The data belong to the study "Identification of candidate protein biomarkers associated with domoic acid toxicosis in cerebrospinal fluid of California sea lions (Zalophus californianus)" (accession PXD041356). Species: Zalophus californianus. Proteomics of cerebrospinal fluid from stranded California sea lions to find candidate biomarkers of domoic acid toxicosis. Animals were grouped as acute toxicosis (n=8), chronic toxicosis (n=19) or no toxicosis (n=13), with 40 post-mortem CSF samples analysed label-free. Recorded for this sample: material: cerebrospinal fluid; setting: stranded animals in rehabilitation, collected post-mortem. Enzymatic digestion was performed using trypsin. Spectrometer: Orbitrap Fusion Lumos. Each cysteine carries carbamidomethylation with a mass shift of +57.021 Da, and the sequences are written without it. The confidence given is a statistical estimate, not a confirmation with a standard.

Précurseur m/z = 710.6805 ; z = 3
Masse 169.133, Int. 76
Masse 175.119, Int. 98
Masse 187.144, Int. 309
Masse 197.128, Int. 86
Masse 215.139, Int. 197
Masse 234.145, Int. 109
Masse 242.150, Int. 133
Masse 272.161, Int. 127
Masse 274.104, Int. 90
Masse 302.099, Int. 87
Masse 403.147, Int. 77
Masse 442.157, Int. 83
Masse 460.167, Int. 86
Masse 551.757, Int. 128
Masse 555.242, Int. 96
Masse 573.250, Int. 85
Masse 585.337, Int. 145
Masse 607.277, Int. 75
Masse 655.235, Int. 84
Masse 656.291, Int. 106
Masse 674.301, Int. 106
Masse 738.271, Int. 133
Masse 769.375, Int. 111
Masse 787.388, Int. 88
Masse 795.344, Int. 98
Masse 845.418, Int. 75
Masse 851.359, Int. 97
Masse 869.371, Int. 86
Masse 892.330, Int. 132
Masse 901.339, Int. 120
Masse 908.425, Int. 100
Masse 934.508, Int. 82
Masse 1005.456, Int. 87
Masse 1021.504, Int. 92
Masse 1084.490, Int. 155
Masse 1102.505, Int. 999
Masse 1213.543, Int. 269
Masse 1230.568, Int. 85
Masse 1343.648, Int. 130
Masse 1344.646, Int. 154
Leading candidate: LTDGETGIIQPCMEHTLSK (confidence 0.98)
Share of listed intensity explained: 73%
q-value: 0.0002
Protein: Microtubule-associated protein (MAP2, A0A6J2CJF9)
Protein's organism: Zalophus californianus
Order not fixed by the main ion series: L1-T2, D3-G7, M13-E14, H15-L17, S18-K19
Assigned peaks:
Masse 169.133, Int. 76 (?)
Masse 175.119, Int. 98 (?)
Masse 187.144, Int. 309 (a2)
Masse 197.128, Int. 86 (b2-H2O)
Masse 215.139, Int. 197 (b2)
Masse 234.145, Int. 109 (y2)
Masse 242.150, Int. 133 (internal IQ)
Masse 272.161, Int. 127 (internal TGI)
Masse 274.104, Int. 90 (internal TDG)
Masse 302.099, Int. 87 (internal DGE)
Masse 403.147, Int. 77 (internal TDGE)
Masse 442.157, Int. 83 (?)
Masse 460.167, Int. 86 (?)
Masse 551.757, Int. 128 (y9++)
Masse 555.242, Int. 96 (?)
Masse 573.250, Int. 85 (?)
Masse 585.337, Int. 145 (y5)
Masse 607.277, Int. 75 (y10-NH3++)
Masse 655.235, Int. 84 (internal PCMEH)
Masse 656.291, Int. 106 (b7-H2O)
Masse 674.301, Int. 106 (b7)
Masse 738.271, Int. 133 (?)
Masse 769.375, Int. 111 (b8-H2O)
Masse 787.388, Int. 88 (b8)
Masse 795.344, Int. 98 (?)
Masse 845.418, Int. 75 (y7)
Masse 851.359, Int. 97 (?)
Masse 869.371, Int. 86 (?)
Masse 892.330, Int. 132 (?)
Masse 901.339, Int. 120 (?)
Masse 908.425, Int. 100 (?)
Masse 934.508, Int. 82 (?)
Masse 1005.456, Int. 87 (y8)
Masse 1021.504, Int. 92 (?)
Masse 1084.490, Int. 155 (y9-H2O)
Masse 1102.505, Int. 999 (y9)
Masse 1213.543, Int. 269 (y10-NH3)
Masse 1230.568, Int. 85 (y10)
Masse 1343.648, Int. 130 (y11)
Masse 1344.646, Int. 154 (y11 13C)